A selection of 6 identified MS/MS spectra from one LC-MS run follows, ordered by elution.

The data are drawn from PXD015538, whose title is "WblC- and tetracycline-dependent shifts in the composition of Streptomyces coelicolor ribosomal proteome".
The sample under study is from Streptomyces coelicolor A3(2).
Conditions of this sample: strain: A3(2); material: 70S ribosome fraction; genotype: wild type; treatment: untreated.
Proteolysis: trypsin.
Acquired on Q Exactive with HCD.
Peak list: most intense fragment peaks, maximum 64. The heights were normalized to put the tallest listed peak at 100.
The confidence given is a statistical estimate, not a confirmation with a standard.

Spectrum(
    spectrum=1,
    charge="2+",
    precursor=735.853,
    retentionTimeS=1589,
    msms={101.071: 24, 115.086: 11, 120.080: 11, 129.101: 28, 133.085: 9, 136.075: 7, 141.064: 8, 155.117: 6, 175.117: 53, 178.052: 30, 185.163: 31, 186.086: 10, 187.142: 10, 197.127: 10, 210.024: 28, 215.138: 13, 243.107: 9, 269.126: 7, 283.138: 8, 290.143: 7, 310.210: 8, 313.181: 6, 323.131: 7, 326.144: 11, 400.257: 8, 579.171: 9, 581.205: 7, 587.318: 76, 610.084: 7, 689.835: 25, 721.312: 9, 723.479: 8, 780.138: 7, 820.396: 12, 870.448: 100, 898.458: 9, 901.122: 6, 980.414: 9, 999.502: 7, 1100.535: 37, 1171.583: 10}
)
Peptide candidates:
1. GGQGATEPGQGVWAR (90%)
Mods: none
Calculated mass: 1469.7011 Da
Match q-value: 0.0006
Protein match: Peptide chain release factor 1 (prfA, Q9K4E4)
Location: 163-177
Explained peaks:
870.448	y8
175.117	y1
1100.535	y10
101.071	immonium Q
1171.583	y11
243.107	b3
283.138	int(PGQ)
999.502	y9

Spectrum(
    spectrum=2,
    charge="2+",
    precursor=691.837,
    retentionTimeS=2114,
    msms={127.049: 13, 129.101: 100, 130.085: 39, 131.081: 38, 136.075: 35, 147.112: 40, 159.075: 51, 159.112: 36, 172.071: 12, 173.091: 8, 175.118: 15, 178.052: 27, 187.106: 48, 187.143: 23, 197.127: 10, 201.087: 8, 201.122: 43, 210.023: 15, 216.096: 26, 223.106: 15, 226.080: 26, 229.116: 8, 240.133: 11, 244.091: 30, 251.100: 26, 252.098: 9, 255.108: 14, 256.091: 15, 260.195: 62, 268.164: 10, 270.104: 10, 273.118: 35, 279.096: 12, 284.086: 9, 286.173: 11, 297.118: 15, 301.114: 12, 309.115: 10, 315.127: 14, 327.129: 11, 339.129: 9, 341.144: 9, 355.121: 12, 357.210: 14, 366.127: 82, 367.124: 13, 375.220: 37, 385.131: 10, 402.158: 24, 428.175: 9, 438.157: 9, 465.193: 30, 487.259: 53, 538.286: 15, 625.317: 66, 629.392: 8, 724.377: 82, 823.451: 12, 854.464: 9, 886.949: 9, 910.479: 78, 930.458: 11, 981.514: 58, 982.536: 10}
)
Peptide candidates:
1. TGNEASVVSYDLK (99%)
Mods: none
Calculated mass: 1381.6725 Da
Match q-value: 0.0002
Protein match: Secreted protein (SCO3301, Q9X893)
Location: 178-190
Explained peaks:
129.101	y1-H2O
366.127	int(SYD)
724.377	y6
910.479	y8
625.317	y5
260.195	y2
981.514	y9
159.075	b2
187.106	int(SV)
201.122	int(DL-CO)
147.112	y1
130.085	y1-NH3
131.081	a2
375.220	y3
159.112	int(SV-CO)
136.075	immonium Y
273.118	b3
465.193	int(VSYD)
244.091	int(NE)
216.096	int(NE-CO)
251.100	int(SY)
226.080	int(NE-H2O)
402.158	b4
538.286	y4
256.091	b3-NH3
297.118	int(NEA-H2O)
223.106	int(SY-CO)
255.108	b3-H2O
357.210	y3-H2O
315.127	int(NEA)
172.071	int(GN)
301.114	int(GNE)
823.451	y7
279.096	int(YD)
286.173	int(SVV)
268.164	int(SVV-H2O)
385.131	b4-NH3
201.087	int(EA)
229.116	int(DL)
173.091	int(EA-CO)

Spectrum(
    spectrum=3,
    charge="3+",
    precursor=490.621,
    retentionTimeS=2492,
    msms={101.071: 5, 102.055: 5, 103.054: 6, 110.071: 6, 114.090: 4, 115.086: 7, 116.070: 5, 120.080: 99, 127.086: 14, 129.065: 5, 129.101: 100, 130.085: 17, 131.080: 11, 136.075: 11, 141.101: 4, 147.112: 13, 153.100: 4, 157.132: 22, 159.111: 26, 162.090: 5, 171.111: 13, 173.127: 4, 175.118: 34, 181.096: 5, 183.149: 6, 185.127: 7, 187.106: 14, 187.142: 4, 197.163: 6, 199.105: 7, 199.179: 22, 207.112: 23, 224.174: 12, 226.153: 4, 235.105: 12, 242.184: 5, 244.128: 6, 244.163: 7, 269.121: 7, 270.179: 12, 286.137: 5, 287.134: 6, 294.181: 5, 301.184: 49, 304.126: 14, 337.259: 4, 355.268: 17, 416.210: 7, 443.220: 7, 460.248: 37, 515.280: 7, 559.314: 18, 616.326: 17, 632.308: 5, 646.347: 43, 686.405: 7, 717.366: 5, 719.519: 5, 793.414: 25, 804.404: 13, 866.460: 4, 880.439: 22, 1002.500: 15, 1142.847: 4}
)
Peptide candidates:
1. ILKLPTSTTVDGPK (98%)
Mods: none
Calculated mass: 1468.8501 Da
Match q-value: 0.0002
Protein match: UPF0182 protein SCO5204 (SCO5204, Q9FCI4)
Location: 783-796
Explained peaks:
129.101	y1-H2O
301.184	y3
199.179	a2
616.326	y6
355.268	b3
130.085	y1-NH3
1002.500	y10
147.112	y1
804.404	y8
416.210	y4
244.163	y2
515.280	y5
717.366	y7
286.137	int(PTS)
226.153	y2-H2O
337.259	b3-H2O

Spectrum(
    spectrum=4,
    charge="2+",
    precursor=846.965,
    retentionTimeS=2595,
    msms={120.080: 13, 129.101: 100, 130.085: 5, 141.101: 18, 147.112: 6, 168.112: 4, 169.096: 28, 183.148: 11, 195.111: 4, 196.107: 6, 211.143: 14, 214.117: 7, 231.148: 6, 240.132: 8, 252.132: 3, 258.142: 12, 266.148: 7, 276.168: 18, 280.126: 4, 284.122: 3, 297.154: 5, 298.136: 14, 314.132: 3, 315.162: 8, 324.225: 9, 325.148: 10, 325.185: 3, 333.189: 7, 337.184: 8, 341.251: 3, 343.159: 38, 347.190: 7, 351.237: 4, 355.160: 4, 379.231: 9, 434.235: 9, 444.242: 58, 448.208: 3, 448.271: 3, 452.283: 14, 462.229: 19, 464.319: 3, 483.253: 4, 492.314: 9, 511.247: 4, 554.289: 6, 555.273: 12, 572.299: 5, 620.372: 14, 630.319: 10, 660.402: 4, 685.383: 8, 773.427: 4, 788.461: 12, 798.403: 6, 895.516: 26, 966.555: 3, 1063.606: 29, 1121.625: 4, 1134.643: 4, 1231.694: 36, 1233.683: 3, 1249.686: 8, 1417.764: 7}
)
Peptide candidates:
1. FKGEPAPAPLLQPAEK (99%)
Mods: none
Calculated mass: 1691.9247 Da
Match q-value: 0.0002
Protein match: Small ribosomal subunit protein bS16 (rpsP, O69879)
Location: 83-98
Explained peaks:
129.101	y1-H2O
444.242	y4
1231.694	y12
1063.606	y10
169.096	int(PA)
895.516	y8
462.229	b4
276.168	b2
141.101	int(PA-CO)
452.283	int(PLLQ)
620.372	int(PAPLLQ)
211.143	int(PL)
298.136	int(EPA)
120.080	immonium F
258.142	y2-H2O
555.273	y5-NH3
183.148	int(PL-CO)
630.319	b6
434.235	a4
379.231	int(PAPL)
492.314	int(PAPLL)
324.225	int(PLL)
1249.686	b12
337.184	int(PAPA)
685.383	y6
315.162	int(KGE)
240.132	int(APA)
1417.764	b14
333.189	b3
347.190	y3
266.148	int(PAP)
147.112	y1
554.289	y5-H2O
798.403	b8
130.085	y1-NH3
297.154	int(QPA)
572.299	y5
1134.643	y11
1121.625	b11
280.126	int(EPA-H2O)
773.427	y15²⁺
355.160	int(GEPA)
284.122	int(GEP)
966.555	y9

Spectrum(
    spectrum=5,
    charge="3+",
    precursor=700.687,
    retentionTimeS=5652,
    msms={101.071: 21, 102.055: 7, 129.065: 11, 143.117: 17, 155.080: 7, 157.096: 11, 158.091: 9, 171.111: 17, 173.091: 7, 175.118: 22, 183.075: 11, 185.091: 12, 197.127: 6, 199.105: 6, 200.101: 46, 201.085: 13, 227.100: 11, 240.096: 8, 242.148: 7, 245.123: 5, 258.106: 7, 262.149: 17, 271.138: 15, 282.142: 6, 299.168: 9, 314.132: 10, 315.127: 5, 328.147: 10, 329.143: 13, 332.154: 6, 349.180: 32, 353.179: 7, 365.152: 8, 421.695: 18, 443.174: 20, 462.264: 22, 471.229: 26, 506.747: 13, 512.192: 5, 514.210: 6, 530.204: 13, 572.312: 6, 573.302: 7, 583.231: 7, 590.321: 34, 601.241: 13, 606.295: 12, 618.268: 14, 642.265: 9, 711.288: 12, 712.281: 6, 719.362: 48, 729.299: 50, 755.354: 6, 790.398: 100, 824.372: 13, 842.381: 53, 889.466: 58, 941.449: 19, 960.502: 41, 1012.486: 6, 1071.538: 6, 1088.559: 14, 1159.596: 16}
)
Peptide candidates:
1. SPETDAQLVAQAVAEQLSSR (98%)
Mods: none
Calculated mass: 2099.0495 Da
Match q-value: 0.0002
Protein match: Small ribosomal subunit protein uS3 (rpsC, Q9L0D4)
Location: 107-126
Explained peaks:
790.398	y7
889.466	y8
842.381	b8
729.299	b7
719.362	y6
200.101	int(AQ)
960.502	y9
590.321	y5
349.180	y3
462.264	y4
175.118	y1
101.071	immonium Q
443.174	int(PETD)
941.449	b9
171.111	int(VA)
262.149	y2
143.117	int(VA-CO)
1159.596	y11
271.138	int(AQA)
1088.559	y10
601.241	b6
329.143	int(AEQ)
824.372	b8-H2O
530.204	b5
201.085	int(AE)
711.288	b7-H2O
185.091	b2
227.100	int(PE)
183.075	int(AE-H2O)
157.096	a2
328.147	int(PET)
314.132	b3
158.091	y1-NH3
299.168	int(VAQ)
642.265	int(PETDAQ)
240.096	int(EQ-H2O)
583.231	b6-H2O
173.091	int(AE-CO)
258.106	int(EQ)
242.148	int(QL)
102.055	immonium E
332.154	y3-NH3
1071.538	y10-NH3
1012.486	b10
514.210	int(PETDA)
572.312	y5-H2O
199.105	int(PE-CO)
512.192	b5-H2O
245.123	y2-NH3
315.127	int(DAQ)

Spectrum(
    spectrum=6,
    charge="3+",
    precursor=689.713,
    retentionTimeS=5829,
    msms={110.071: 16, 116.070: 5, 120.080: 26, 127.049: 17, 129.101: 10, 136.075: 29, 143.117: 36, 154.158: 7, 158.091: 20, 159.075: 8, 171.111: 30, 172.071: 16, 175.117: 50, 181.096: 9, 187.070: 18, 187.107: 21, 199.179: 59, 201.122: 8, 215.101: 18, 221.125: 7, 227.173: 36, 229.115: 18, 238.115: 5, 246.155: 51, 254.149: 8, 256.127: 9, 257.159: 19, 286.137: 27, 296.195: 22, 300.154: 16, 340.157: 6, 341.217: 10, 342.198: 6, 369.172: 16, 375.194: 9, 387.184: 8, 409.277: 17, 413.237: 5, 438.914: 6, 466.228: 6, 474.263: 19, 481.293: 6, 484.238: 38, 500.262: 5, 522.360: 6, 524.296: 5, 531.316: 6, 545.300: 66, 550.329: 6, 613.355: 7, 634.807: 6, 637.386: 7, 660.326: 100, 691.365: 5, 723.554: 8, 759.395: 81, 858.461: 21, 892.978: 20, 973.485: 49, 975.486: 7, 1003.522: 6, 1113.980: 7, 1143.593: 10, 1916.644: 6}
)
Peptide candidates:
1. LLLDASLPTGLDVVDAVEAR (99%)
Mods: none
Calculated mass: 2066.1259 Da
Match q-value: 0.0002
Protein match: DUF2344 domain-containing protein (SCO2600, Q9L1H7)
Location: 81-100
Explained peaks:
660.326	y6
759.395	y7
545.300	y5
199.179	a2
246.155	y2
175.117	y1
973.485	y9
484.238	int(PTGLD)
143.117	int(GL-CO)
227.173	b2
171.111	int(GL)
286.137	int(GLD)
858.461	y8
187.107	int(DV-CO)
158.091	y1-NH3
474.263	y4
229.115	int(LD)
187.070	int(DA)
215.101	int(DV)
300.154	int(LDA)
1143.593	y11
375.194	y3
256.127	int(PTG)
387.184	int(LDAS)
159.075	int(AS)
201.122	int(SL)
613.355	b6
342.198	int(LLD)
413.237	int(LLDA)
238.115	int(PTG-H2O)